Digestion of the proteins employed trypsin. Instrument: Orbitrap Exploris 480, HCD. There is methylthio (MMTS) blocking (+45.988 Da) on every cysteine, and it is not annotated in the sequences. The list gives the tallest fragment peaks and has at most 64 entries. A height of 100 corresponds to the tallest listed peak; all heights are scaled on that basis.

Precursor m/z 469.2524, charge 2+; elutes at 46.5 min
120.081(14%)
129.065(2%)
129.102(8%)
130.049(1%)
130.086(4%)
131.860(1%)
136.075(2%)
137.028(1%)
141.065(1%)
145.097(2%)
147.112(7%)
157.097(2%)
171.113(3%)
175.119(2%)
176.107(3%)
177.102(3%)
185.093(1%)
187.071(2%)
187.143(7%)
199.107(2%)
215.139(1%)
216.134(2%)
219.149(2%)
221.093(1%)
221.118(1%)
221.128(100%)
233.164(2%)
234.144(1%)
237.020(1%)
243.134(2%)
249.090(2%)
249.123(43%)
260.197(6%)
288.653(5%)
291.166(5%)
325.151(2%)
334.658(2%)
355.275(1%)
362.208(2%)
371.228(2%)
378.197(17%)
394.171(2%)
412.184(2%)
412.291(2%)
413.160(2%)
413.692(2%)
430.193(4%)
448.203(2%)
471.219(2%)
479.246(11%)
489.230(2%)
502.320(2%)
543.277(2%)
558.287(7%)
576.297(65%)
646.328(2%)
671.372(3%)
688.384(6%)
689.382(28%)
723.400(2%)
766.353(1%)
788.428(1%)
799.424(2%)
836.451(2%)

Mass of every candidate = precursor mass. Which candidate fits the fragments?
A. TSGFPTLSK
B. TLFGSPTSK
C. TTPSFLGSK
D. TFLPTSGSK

Option: D; peptide: TFLPTSGSK. Matched b and y ions per candidate: 3 for A, 7 for B, 4 for C and 11 for D.

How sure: 0.99
Ion assignments:
y1: 147.112
y2: 234.144
y3: 291.166
y4: 378.197
y5: 479.246
y6: 576.297
y6++: 288.653
y7: 689.382
y8: 836.451
b2: 249.123
b3: 362.208
y1-H2O: 129.102
y1-NH3: 130.086
y2-H2O: 216.134
y6-H2O: 558.287
y7-H2O: 671.372
a2: 221.128
int PT-CO: 171.113
int PT: 199.107
int PTSGS: 430.193
F immonium: 120.081